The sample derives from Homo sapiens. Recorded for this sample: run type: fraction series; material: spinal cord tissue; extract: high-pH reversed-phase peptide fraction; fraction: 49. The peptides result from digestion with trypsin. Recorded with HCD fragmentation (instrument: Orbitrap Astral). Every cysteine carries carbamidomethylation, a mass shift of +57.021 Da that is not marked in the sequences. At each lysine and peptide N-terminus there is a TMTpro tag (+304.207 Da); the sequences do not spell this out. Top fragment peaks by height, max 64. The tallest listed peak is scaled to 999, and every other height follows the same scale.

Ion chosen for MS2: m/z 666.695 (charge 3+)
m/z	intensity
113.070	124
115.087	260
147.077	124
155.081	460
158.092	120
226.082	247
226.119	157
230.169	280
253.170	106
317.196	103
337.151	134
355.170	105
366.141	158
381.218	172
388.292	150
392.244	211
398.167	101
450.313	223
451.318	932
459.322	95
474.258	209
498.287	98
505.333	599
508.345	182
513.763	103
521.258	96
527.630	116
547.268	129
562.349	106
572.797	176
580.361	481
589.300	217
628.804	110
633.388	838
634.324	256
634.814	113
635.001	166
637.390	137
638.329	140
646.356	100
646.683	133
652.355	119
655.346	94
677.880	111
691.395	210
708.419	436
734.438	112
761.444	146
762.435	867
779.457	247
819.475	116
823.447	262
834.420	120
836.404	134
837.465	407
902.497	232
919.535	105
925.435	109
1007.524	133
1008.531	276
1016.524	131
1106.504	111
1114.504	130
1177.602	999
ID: SLQER(cit)NQEQEK
Conf.: very likely
Competing matches: -
Modifications: citrullination on R5
Chemical formula: C71[13C]14H142N20[15N]4O30
Calculated monoisotopic mass: 1997.0675 Da
Explained intensity: 41%
Backbone bonds with an ion: 8 of 10
Annotation:
113.070	124	none
115.087	260	none
147.077	124	none
155.081	460	none
158.092	120	none
226.082	247	none
226.119	157	none
230.169	280	none
253.170	106	none
317.196	103	none
337.151	134	none
355.170	105	none
366.141	158	none
381.218	172	none
388.292	150	none
392.244	211	b1
398.167	101	none
450.313	223	none
451.318	932	y1
459.322	95	none
474.258	209	y5-H2O^2
498.287	98	none
505.333	599	b2
508.345	182	none
513.763	103	none
521.258	96	none
527.630	116	none
547.268	129	none
562.349	106	y2-H2O
572.797	176	b7-NH3^2
580.361	481	y2
589.300	217	none
628.804	110	none
633.388	838	b3
634.324	256	none
634.814	113	none
635.001	166	none
637.390	137	none
638.329	140	none
646.356	100	none
646.683	133	none
652.355	119	none
655.346	94	none
677.880	111	none
691.395	210	y3-NH3
708.419	436	y3
734.438	112	a4
761.444	146	none
762.435	867	b4
779.457	247	none
819.475	116	none
823.447	262	none
834.420	120	none
836.404	134	none
837.465	407	y4
902.497	232	b5-NH3
919.535	105	none
925.435	109	none
1007.524	133	none
1008.531	276	none
1016.524	131	b6-NH3
1106.504	111	none
1114.504	130	none
1177.602	999	none